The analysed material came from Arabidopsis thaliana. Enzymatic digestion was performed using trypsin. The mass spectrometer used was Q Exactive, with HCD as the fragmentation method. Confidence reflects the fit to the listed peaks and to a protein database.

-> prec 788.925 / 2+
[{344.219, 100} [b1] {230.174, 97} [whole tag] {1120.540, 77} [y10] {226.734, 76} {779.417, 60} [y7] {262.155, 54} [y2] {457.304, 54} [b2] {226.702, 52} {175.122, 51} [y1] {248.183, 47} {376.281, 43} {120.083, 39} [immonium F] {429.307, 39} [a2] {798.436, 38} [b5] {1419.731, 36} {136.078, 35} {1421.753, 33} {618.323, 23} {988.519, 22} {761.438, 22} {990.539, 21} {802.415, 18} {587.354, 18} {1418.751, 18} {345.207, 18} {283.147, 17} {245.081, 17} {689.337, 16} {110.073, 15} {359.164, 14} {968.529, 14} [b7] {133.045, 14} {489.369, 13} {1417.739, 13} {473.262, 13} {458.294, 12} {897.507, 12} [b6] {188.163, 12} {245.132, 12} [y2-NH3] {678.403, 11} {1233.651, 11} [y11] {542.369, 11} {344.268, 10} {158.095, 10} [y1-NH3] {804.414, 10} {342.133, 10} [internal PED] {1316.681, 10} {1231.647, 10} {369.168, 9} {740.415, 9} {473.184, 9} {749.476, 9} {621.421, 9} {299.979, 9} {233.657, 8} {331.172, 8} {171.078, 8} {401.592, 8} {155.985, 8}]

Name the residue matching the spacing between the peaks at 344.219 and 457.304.
Delta = 113.085; match: leucine or isoleucine (L/I) (residue mass 113.084).

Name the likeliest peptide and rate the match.
(+229.16)-NIPEDVAFAESR (confidence 99%)

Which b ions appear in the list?
b1, b2, b5, b6 and b7.